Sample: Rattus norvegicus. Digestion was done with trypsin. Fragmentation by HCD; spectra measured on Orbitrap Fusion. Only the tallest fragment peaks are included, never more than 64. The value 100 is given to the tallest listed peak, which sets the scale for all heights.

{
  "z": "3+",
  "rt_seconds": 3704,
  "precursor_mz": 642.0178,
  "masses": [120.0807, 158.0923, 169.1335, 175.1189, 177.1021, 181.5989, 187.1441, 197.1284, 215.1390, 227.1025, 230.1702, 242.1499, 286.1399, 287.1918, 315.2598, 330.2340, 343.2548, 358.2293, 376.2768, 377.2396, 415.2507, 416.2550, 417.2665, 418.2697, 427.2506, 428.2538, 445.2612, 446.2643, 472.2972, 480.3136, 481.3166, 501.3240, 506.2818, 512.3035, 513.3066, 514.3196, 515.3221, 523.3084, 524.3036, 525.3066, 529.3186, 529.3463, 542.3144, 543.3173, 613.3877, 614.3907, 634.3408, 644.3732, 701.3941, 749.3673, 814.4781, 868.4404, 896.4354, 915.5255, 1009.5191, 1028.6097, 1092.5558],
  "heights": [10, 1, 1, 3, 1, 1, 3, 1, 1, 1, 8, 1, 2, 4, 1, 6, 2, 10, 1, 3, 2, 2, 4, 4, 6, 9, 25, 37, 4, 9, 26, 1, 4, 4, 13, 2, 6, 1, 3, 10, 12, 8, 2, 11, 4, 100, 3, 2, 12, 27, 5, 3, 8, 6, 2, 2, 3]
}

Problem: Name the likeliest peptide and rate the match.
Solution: (tmt)-FEQDFLTIGDLQLR
Confidence in the match: 0.99

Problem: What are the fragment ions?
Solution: {"175.1189": "y1", "529.3463": "y4", "644.3732": "y5", "701.3941": "y6", "814.4781": "y7", "915.5255": "y8", "1028.6097": "y9", "377.2396": "b1", "506.2818": "b2", "634.3408": "b3", "749.3673": "b4", "896.4354": "b5", "1009.5191": "b6", "158.0923": "y1-NH3", "1092.5558": "b7-H2O", "868.4404": "a5", "286.1399": "internal IGD", "120.0807": "Imm-F", "230.1702": "whole tag"}

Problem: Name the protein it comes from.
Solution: Pantothenate kinase 2 (Pank2, F1LT70), residues 207 to 220.

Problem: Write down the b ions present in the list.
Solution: b1, b2, b3, b4, b5 and b6.